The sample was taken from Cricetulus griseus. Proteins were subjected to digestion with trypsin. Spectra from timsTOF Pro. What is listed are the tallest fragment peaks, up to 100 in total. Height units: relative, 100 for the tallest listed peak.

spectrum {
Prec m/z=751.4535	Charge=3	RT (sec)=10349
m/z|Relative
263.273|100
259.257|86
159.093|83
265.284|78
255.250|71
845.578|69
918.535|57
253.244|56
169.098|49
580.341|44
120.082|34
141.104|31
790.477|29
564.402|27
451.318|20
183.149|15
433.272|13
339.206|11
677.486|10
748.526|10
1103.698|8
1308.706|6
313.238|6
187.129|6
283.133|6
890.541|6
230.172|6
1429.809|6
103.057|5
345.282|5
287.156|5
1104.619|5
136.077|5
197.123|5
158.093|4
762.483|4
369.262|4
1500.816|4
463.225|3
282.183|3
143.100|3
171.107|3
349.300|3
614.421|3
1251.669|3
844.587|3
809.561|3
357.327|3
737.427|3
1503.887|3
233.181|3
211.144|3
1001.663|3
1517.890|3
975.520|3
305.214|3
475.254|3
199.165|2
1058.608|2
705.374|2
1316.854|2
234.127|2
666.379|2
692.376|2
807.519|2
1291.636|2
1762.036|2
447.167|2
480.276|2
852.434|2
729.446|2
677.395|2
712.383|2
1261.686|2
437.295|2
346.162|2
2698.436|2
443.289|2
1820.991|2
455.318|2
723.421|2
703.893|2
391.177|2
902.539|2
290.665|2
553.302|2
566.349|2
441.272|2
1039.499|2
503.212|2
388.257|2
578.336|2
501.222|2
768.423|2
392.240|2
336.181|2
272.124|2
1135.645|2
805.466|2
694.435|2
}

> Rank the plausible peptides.
1. (tmtpro)-QFPLQWFGVPAILK(tmtpro), probability 0.99

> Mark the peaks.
{"120.082": "imm(F)", "159.093": "imm(W)", "282.183": "internal PAI", "305.214": "whole tag", "391.177": "internal WFG", "433.272": "b1", "451.318": "y1", "564.402": "y2", "580.341": "b2", "677.395": "b3", "677.486": "y3", "723.421": "y10-NH3 2+", "748.526": "y4", "762.483": "a4", "790.477": "b4", "845.578": "y5", "890.541": "a5", "918.535": "b5", "1001.663": "y7", "1104.619": "b6", "1251.669": "b7", "1308.706": "b8"}

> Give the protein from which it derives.
NAD(P)H dehydrogenase [quinone] 1 (Nqo1, G3I015), residues 101 to 114.

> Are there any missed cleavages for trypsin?
None were missed.

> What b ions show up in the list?
b1, b2, b3, b4, b5, b6, b7 and b8.

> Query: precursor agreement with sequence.
Theoretical m/z = 751.4532, thus error = +0.4 ppm.